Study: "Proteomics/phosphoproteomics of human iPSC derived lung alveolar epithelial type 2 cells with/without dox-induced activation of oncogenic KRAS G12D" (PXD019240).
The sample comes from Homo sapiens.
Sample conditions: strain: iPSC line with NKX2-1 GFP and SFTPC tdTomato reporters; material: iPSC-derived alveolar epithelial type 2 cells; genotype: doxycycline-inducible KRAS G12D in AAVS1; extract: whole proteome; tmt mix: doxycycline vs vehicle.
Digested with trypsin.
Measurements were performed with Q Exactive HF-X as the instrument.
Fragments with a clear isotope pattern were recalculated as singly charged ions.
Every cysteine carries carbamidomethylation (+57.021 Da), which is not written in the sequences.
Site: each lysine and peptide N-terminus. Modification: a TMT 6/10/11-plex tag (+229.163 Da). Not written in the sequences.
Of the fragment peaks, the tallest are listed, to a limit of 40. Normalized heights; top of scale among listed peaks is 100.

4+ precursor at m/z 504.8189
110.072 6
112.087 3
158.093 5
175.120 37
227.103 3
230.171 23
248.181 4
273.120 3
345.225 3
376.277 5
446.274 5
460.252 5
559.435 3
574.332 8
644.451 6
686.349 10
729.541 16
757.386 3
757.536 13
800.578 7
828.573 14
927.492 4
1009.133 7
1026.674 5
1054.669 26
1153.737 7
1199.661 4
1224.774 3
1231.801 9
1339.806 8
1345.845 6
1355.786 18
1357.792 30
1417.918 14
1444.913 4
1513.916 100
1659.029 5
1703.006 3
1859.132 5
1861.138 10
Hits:
1) TKKADNVVNIAR (90%)
Elemental formula: C80[13C]12H161N22[15N]3O24; Mass error: +0.2 ppm; Share of listed intensity explained: 19%; Bond coverage: 4 of 11; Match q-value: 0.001; Protein match: Nuclear pore complex protein Nup205 (NUP205, Q92621); Protein's organism: Homo sapiens; Order not fixed by the main ion series: T1-D5, V8-A11
Explained peaks:
y1	175.120
cleaved tag	230.171
b5	1231.801
b6	1345.845
y1-NH3	158.093
b7	1444.913
imm(R-NH3)	112.087